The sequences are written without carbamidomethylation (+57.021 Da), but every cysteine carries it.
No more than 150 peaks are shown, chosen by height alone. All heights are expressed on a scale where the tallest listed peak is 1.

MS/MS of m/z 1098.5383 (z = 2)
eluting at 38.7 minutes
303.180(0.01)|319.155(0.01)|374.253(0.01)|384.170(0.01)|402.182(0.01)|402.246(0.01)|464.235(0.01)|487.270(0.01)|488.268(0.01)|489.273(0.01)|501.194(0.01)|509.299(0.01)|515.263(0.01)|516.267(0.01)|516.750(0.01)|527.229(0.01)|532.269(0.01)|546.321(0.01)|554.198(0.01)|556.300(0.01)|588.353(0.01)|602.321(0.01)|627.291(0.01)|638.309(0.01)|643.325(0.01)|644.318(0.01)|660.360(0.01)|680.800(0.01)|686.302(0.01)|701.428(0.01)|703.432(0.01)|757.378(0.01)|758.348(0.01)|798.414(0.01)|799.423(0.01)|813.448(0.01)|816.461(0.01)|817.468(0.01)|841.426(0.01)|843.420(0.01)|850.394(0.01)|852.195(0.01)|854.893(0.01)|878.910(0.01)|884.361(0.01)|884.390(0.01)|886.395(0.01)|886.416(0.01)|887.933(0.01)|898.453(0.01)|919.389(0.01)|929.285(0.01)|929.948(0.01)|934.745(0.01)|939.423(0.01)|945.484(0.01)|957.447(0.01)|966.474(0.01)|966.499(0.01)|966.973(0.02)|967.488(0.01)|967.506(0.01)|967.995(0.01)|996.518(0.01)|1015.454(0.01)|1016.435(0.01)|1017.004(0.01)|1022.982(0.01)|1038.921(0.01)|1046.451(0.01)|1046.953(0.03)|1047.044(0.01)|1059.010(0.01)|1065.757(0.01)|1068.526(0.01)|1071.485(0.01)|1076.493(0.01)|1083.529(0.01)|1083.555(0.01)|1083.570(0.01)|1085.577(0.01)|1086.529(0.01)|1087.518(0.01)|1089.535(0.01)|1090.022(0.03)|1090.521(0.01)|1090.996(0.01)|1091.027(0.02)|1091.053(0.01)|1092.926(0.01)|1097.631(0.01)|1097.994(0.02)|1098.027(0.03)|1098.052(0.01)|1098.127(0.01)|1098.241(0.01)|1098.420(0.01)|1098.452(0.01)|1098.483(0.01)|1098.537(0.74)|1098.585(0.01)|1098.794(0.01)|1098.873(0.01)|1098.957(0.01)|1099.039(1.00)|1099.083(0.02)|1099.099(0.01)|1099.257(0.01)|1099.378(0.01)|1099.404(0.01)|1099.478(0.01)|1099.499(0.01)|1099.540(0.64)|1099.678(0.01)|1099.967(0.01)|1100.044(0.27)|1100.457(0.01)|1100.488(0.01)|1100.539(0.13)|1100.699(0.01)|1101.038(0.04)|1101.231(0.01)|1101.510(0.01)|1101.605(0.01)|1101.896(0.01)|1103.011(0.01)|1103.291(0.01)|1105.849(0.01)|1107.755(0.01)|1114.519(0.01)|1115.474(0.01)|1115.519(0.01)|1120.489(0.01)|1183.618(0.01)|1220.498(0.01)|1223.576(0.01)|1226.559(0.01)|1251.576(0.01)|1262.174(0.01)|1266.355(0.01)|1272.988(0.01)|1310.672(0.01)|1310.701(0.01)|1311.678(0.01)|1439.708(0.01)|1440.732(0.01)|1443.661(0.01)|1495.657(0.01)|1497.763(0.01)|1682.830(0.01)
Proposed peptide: YTHLQNEEVHEDIVSVAGR [confident]
Formula: C94H146N28O33
Error: +0.6 ppm
Observed mass: 2195.062 Da
Order not shown by the fragments: A17-R19
Fragment ions: prec^2 (1098.537); prec-NH3^2 (1090.022); y17^2 13C (966.973); prec-NH3^2 13C2 (1091.027); prec-NH3^2 13C (1090.521); b5 (643.325); y17^2 (966.474); y4 (402.246); y5 (489.273); y7 (701.428); b4 (515.263); b10 (1251.576); prec-H2O^2 (1089.535); b9 13C (1115.519); y18^2 (1017.004); y6 (588.353); b3 (402.182); b9 (1114.519); b3-H2O (384.170); y9 (945.484); b7 (886.395); b6 (757.378); y8-NH3 (799.423); a9 (1086.529); y13 (1439.708); b12 (1495.657); b4 13C (516.267); y12 (1310.672); y8 (816.461); b8 (1015.454); a4 (487.270); internal QNEE (501.194); y15^2 (841.426); y12 13C (1311.678); a10 (1223.576); y3 (303.180)

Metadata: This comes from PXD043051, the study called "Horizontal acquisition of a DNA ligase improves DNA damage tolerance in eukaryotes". The material is from Adineta vaga. Sample conditions: material: whole animal soluble protein extract. Proteins were digested with trypsin. The spectra were recorded on timsTOF Pro.